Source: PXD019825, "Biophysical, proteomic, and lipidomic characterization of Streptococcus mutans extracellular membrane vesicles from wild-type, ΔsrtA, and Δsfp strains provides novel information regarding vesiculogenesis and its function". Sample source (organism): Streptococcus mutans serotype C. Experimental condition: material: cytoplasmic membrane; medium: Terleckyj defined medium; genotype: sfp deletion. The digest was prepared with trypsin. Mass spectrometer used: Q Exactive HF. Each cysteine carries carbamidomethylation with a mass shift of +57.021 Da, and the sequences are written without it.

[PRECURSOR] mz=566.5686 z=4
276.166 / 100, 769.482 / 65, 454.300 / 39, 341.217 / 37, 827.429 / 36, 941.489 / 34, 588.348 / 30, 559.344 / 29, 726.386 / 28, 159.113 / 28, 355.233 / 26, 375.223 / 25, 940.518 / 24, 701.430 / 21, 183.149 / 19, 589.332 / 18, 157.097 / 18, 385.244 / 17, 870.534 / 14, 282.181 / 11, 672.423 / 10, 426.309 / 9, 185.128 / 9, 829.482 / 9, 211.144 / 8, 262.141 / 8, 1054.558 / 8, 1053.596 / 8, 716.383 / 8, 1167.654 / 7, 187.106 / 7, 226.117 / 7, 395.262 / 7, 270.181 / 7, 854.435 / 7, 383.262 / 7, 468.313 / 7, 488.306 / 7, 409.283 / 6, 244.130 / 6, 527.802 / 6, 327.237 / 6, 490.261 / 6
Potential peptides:
1. GVSVALRNDANLLLTHVVDTR: probable
PTMs: none | Chemical formula: C97H167N31O31 | Theoretical neutral mass: 2262.2444 Da | Intensity explained: 41% | Cleavages seen: 9 of 20 | Protein's organism: Streptococcus mutans | Neutral mass: 2262.245 Da | Residues the ladder does not order: G1-V2, V4-L12, V18-D19, T20-R21
Fragment annotation: 276.166 (y2) | 454.300 (int. NLLL) | 341.217 (int. NLL) | 827.429 (y7) | 726.386 (y6) | 940.518 (y8) | 589.332 (y5) | 157.097 (b2) | 1053.596 (y9) | 226.117 (b3-H2O) | 244.130 (b3) | 490.261 (y4)
Likely also present: KLAQFLQTPIAIIDK (3+, m/z 567.01): 262.141 (y2) | 375.223 (y3) | 488.306 (y4) | 559.344 (y5) | 588.348 (b5) | 672.423 (y6) | 701.430 (b6) | 769.482 (y7) | 870.534 (y8)